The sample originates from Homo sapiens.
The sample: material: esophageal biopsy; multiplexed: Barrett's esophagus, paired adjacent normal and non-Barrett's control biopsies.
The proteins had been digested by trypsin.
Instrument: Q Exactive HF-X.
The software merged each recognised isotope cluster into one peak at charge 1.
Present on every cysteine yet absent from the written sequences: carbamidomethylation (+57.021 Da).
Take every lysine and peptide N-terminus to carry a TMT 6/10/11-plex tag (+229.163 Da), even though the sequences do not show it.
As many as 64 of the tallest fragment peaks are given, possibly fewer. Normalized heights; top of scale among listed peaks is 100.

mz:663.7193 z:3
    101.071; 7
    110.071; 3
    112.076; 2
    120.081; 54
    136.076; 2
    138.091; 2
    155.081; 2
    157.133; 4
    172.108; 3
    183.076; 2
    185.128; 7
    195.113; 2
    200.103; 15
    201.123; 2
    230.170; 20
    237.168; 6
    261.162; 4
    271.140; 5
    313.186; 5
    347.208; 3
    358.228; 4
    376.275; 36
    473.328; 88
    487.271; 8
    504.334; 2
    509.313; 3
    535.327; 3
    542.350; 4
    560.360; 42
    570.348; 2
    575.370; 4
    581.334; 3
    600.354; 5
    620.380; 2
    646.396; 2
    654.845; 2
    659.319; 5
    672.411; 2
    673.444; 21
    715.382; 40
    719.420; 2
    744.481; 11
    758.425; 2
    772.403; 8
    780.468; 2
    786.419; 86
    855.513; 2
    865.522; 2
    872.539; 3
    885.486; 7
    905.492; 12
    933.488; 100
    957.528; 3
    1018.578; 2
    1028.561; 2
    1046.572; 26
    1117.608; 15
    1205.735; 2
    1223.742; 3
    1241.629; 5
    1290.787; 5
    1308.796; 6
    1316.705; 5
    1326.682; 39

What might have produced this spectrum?
* QELDAFLAQALSPK | 99%

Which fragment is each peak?
376.275 → y1
473.328 → y2
237.168 → y2++
560.360 → y3
673.444 → y4
744.481 → y5
872.539 → y6
358.228 → b1
487.271 → b2
600.354 → b3
715.382 → b4
786.419 → b5
933.488 → b6
1046.572 → b7
1117.608 → b8
1316.705 → b10
542.350 → y3-H2O
855.513 → y6-NH3
1028.561 → b7-H2O
758.425 → a5
905.492 → a6
1018.578 → a7
157.133 → internal LA-CO
172.108 → internal AQ-CO
185.128 → internal LA
200.103 → internal AQ
201.123 → internal LS
261.162 → internal FL
271.140 → internal AQA
313.186 → internal LAQ
101.071 → imm(Q)
120.081 → imm(F)
230.170 → tag ion

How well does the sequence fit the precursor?
The m/z should be 663.7189 in theory, so the error is +0.6 ppm.

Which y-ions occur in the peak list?
y1, y2, y3, y4, y5 and y6.